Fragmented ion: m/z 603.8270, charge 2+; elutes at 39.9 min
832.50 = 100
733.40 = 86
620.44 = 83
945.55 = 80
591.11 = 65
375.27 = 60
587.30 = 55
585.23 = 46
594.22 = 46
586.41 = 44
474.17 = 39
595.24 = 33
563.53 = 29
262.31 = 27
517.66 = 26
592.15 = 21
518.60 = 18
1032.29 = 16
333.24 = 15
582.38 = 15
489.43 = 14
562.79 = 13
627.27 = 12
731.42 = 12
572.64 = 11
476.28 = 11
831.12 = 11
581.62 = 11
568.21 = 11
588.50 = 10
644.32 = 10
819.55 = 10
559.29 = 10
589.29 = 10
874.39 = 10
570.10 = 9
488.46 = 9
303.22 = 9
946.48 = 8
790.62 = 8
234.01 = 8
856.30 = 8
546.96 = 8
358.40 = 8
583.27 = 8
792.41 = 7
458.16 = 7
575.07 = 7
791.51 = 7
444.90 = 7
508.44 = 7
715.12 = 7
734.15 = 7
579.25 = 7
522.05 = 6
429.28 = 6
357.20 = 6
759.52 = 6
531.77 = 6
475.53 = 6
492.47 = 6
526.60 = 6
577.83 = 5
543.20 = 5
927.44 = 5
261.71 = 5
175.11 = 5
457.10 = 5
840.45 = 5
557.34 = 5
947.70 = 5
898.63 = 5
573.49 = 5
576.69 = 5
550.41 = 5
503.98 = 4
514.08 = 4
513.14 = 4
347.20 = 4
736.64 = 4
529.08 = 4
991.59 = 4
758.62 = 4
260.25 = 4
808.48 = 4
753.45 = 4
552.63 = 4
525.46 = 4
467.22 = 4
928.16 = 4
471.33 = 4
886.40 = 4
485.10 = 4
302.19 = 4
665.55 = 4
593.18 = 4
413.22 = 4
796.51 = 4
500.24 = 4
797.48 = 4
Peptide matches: {"NFIVIGSE[+14.0157]ASR": "90%"}
Elemental formula: C53H87N15O17; Calculated mass: 1205.6404 Da; Intensity explained: 47%; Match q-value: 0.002; Order taken from the database: A9-S10
Assigned peaks: 175.11: y1; 234.01: a2; 262.31: y2 or b2; 333.24: y3; 347.20: a3; 357.20: b3-H2O; 375.27: b3; 474.17: b4; 476.28: y4; 546.96: y10 2+; 563.53: y5; 587.30: b5; 620.44: y6; 627.27: b6-NH3; 644.32: b6; 731.42: b7; 733.40: y7; 832.50: y8; 874.39: b8; 945.55: y9; 946.48: y9 M+1

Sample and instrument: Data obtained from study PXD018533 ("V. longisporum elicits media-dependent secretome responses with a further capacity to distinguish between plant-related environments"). The sample was prepared from Verticillium longisporum. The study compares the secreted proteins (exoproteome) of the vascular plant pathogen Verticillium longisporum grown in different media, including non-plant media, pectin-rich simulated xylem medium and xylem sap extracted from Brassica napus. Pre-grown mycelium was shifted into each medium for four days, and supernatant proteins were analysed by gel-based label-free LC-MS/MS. Experimental condition: strain: Vl43; material: culture supernatant (exoproteome); medium: simulated xylem medium; time: 4 days in test medium after 4 days pre-culture. Peptides were generated by digestion with trypsin. Tandem mass spectra were obtained on LTQ Orbitrap Velos by means of CID fragmentation. Fragment m/z values are accurate only to about 0.5.